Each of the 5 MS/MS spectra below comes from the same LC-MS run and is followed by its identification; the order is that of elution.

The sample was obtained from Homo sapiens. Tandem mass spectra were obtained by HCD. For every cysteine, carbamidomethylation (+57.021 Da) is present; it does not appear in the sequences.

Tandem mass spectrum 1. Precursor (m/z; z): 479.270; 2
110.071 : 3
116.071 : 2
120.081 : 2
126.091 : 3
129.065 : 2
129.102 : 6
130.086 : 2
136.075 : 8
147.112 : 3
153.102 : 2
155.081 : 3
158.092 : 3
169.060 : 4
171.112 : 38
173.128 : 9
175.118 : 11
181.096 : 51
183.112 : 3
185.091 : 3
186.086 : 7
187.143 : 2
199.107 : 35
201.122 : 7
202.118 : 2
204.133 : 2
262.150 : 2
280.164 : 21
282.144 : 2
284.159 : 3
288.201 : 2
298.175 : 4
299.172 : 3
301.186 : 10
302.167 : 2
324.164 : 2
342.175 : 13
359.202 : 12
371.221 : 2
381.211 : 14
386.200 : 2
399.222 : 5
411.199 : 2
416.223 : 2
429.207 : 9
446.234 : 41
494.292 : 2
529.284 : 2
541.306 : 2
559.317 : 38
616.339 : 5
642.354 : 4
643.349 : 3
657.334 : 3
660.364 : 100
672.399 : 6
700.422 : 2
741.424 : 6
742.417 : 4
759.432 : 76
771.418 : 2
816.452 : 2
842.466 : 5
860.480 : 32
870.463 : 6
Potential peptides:
- PTVTISPSR - 0.99
Monoisotopic mass: 956.5291 Da
Bond coverage: 8 of 8
Stretches of unproven order: none
Peak annotations:
y6 660.36
y7 759.43
b2-H2O 181.10
y4 446.23
a2 171.11
y5 559.32
b2 199.11
y8 860.48
y5 2+ 280.16
b4-H2O 381.21
y3-NH3 342.18
y3 359.20
y1 175.12
y4-NH3 429.21
TV-CO internal 173.13
TV internal 201.12
y7-H2O 741.42
y8-H2O 842.47
b4 399.22
b3 298.18
y6-H2O 642.35
TVT-H2O internal 284.16
y1-NH3 158.09
TV-H2O internal 183.11
SP internal 185.09
y5-H2O 541.31
b5-H2O 494.29
y2 262.15
TVT internal 302.17

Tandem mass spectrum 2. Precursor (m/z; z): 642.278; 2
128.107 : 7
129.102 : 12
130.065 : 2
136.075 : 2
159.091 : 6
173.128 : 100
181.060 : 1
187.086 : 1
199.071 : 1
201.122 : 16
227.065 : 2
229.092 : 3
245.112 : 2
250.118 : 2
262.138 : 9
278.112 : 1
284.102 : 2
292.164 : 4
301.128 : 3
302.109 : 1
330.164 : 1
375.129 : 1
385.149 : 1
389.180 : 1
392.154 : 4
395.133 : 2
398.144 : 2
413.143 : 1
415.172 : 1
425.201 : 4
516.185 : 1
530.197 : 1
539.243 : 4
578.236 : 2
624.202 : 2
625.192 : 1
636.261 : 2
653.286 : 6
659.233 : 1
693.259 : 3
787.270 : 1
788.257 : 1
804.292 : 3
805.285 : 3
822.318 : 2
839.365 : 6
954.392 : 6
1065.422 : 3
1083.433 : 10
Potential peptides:
- SIEDWNNYKD - 0.99
Monoisotopic mass: 1282.5466 Da
Bond coverage: 7 of 9
Stretches of unproven order: S1-I2, K9-D10
Peak annotations:
a2 173.13
b2 201.12
y8 1083.43
y2 262.14
y6 839.37
y5 653.29
imm(W) 159.09
y7 954.39
YK internal 292.16
y3 425.20
y4 539.24
NNY internal 392.15
y8-H2O 1065.42
NN internal 229.09
WN internal 301.13
imm(Y) 136.08
y5-NH3 636.26
y2-NH3 245.11
WNNY internal 578.24
NY-CO internal 250.12
WNN internal 415.17
NY internal 278.11
DWNN internal 530.20
b3 330.16

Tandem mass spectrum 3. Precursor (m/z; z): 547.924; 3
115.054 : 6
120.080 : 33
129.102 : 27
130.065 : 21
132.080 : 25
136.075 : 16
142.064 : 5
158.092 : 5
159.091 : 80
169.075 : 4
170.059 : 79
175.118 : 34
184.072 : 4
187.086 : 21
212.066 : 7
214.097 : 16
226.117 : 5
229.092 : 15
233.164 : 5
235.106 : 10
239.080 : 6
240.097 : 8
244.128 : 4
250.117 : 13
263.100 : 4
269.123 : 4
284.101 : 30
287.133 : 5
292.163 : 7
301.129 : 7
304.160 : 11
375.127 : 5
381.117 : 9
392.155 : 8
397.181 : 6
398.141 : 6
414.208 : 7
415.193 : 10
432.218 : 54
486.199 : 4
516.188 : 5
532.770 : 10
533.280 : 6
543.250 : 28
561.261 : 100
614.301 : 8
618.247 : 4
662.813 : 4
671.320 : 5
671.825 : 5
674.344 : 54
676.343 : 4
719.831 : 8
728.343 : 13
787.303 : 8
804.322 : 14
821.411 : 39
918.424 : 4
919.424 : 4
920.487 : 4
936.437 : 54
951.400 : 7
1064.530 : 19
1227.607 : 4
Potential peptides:
- WNNYKDFLEQER - 0.99
Monoisotopic mass: 1640.7583 Da
Bond coverage: 11 of 11
Stretches of unproven order: none
Peak annotations:
y4 561.26
imm(W) 159.09
y5 674.34
y7 936.44
y3 432.22
y6 821.41
y1 175.12
imm(F) 120.08
b2-NH3 284.10
y4-H2O 543.25
y8 1064.53
imm(Y) 136.08
NN internal 229.09
b6-NH3 804.32
y11 2+ 728.34
y2 304.16
y3-NH3 415.19
y8 2+ 532.77
DF-CO internal 235.11
y11-NH3 2+ 719.83
NNY internal 392.16
y9 2+ 614.30
y3-H2O 414.21
b7-NH3 951.40
b2 301.13
YK internal 292.16
b3-NH3 398.14
y10 2+ isotope 671.83
y10 2+ 671.32
y1-NH3 158.09
y2-NH3 287.13
y10-NH3 2+ 662.81
y7-H2O isotope 919.42
y7-H2O 918.42
DF internal 263.10
KD internal 244.13

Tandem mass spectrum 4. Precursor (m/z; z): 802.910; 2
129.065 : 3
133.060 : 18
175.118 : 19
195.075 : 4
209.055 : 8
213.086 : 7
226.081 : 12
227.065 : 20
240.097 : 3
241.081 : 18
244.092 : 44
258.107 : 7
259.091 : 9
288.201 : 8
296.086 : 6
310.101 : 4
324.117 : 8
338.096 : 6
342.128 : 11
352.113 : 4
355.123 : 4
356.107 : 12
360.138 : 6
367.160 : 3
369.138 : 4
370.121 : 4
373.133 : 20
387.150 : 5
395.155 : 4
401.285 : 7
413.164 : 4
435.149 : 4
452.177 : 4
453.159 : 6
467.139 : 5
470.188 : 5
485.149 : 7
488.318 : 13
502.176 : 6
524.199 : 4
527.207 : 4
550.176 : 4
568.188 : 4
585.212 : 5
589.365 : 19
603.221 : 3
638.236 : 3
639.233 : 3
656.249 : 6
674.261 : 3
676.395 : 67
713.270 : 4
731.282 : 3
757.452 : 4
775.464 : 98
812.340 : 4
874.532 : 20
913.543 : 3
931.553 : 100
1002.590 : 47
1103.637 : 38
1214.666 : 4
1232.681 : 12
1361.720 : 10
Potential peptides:
- DQEETAGVVSTSLIR - 0.99
Monoisotopic mass: 1603.8053 Da
Bond coverage: 13 of 14
Stretches of unproven order: D1-Q2
Peak annotations:
y9 931.55
y7 775.46
y6 676.40
y10 1002.59
b2 244.09
y11 1103.64
b2-NH3 227.07
b3 373.13
y8 874.53
y5 589.37
y1 175.12
EE-H2O internal 241.08
y4 488.32
y12 1232.68
b2-H2O 226.08
b3-NH3 356.11
EET-H2O internal 342.13
y13 1361.72
EE internal 259.09
y2 288.20
QE internal 258.11
b4-NH3 485.15
y3 401.29
b6-H2O 656.25
EET internal 360.14
b4 502.18
QEE internal 387.15
b5-H2O 585.21
b8-H2O 812.34
b3-H2O 355.12
QEE-H2O internal 369.14
b7-H2O 713.27
y7-H2O 757.45
y12-H2O 1214.67
b5 603.22
QE-H2O internal 240.10
y9-H2O 913.54
b7 731.28
b6 674.26
AG internal 129.07

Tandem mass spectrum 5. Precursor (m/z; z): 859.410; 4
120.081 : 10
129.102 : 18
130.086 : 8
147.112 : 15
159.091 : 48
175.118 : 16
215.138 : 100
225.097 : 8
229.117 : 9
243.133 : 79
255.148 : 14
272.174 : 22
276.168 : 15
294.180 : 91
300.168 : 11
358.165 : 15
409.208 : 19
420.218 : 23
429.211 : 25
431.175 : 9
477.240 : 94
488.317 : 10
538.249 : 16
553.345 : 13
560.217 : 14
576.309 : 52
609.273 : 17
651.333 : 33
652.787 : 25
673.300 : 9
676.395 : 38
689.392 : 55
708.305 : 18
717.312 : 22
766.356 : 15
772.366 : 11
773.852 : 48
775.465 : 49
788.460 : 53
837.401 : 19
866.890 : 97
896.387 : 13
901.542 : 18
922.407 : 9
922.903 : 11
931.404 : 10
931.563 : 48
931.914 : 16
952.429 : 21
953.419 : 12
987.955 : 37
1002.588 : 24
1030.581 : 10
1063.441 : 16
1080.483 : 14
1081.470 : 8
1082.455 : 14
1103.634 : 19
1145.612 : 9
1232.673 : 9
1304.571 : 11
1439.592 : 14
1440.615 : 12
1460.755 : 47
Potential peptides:
- (+42.01)-DKETMEKAVEEKIEWLESHQDADIEDFK - 0.90
Monoisotopic mass: 3433.5871 Da
Bond coverage: 16 of 27
Stretches of unproven order: D1-K12
Peak annotations:
y14 2+ 866.89
y2 294.18
imm(W) 159.09
y13 2+ 773.85
y16 2+ 987.96
y5 651.33
IEW internal 429.21
y11 2+ 652.79
y12 2+ 717.31
y8 952.43
y3 409.21
y7 837.40
y12-H2O 2+ 708.31
y1-H2O 129.10
y10 2+ 609.27
y4 538.25
y15 2+ isotope 931.91
y2-H2O 276.17
y1 147.11
y6 766.36
y9 1080.48
y15-NH3 2+ 922.90
y11 1304.57
y15 2+ 931.40
imm(F) 120.08
y15-H2O 2+ 922.41
y1-NH3 130.09
Probably mixed in: NDQEETAGVVSTSLIR (2+), giving y1 175.12, y4 488.32, y6 676.40, y7 775.47, y10 1002.59, y11 1103.63, y12 1232.67